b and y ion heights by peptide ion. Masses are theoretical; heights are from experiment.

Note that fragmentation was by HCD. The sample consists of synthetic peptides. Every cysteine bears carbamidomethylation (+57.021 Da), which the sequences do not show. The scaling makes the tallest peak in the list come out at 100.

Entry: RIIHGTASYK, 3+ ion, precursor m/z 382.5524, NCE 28
(147.113 45) y1; (260.671 42) b4(2+); (270.192 13) b2
(289.182 27) b5(2+); (310.176 17) y2; (339.706 38) b6(2+)
(375.224 27) b7(2+); (382.190 19) y7(2+); (383.277 100) b3
(397.208 15) y3; (418.741 32) b8(2+); (468.245 14) y4
(500.272 5) b9(2+); (520.335 19) b4; (569.293 14) y5
(626.314 53) y6; (678.405 6) b6; (836.474 9) b8

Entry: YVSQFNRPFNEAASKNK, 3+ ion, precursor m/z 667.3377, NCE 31
(147.113 8) y1; (261.156 17) y2; (263.139 24) b2
(350.171 3) b3; (389.251 4) y3; (476.283 8) y4
(547.320 6) y5; (553.285 1) y10(2+); (618.357 7) y6
(631.336 3) y11(2+); (688.357 12) y12(2+); (747.400 3) y7
(761.892 26) y13(2+); (825.921 9) y14(2+); (869.437 100) y15(2+)
(870.429 6) b15(2+); (895.442 1) b7; (918.971 10) y16(2+)
(927.450 1) b16(2+); (992.495 2) b8; (1008.511 1) y9
(1105.564 3) y10

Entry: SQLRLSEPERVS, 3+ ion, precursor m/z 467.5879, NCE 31
(106.050 5) y1; (205.118 1) y2; (216.098 21) b2
(243.145 2) b4(2+); (294.161 44) y5(2+); (343.203 3) b6(2+)
(361.219 7) y3; (407.725 1) b7(2+); (456.251 3) b8(2+)
(485.283 6) b4; (490.262 12) y4; (536.791 12) y9(2+)
(587.315 82) y5; (593.333 100) y10(2+); (598.367 5) b5
(598.823 2) b10(2+); (648.357 2) b11(2+); (657.362 9) y11(2+)
(685.399 10) b6; (716.357 5) y6; (803.389 4) y7
(814.442 14) b7; (916.473 2) y8

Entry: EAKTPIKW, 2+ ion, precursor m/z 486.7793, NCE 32
(201.087 7) b2; (205.097 100) y1; (329.182 14) b3
(333.192 87) y2; (384.734 11) b7(2+); (386.739 12) y6(2+)
(430.230 52) b4; (543.329 59) y4; (640.366 19) b6
(644.377 39) y5; (768.461 26) b7; (772.472 17) y6

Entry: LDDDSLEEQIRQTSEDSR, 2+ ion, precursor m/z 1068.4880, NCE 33
(175.119 7) y1; (262.151 100) y2; (377.178 7) y3
(459.172 2) b4; (546.204 2) b5; (593.253 3) y5
(610.305 8) y10(2+); (674.826 10) y11(2+); (694.300 3) y6
(739.348 1) y12(2+); (788.331 1) b7; (795.890 2) y13(2+)
(822.359 5) y7; (839.406 53) y14(2+); (896.919 31) y15(2+)
(954.432 42) y16(2+); (1045.432 2) b9; (1314.617 3) b11
(1874.825 6) b16